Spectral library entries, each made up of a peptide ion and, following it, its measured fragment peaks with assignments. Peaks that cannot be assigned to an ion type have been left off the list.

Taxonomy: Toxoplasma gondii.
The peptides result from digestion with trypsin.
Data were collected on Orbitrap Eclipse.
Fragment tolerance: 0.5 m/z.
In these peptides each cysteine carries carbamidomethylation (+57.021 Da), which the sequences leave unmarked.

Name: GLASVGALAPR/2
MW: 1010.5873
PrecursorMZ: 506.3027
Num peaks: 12
85.96 100 imm. L/I
143.19 27 a2
171.06 27 b2
175.15 21 y1
272.26 17 y2
311.16 18 b4-18
343.12 18 y3
584.40 57 y6
585.29 26 y6 M+1
683.43 19 y7
770.47 29 y8
841.55 21 y9
Probability: 99%

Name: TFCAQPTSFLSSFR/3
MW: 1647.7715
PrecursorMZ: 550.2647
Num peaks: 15
120.10 85 imm. F
175.15 32 y1
221.15 100 a2
249.15 34 b2
409.29 37 y3
438.25 20 b8-18^2
496.25 96 y4
497.37 30 y4 M+1
608.24 24 b5
609.39 84 y5
610.43 21 y5 M+1
756.52 56 y6
843.53 70 y7
844.55 24 y7 M+1
1023.62 29 y9-18
Probability: 99%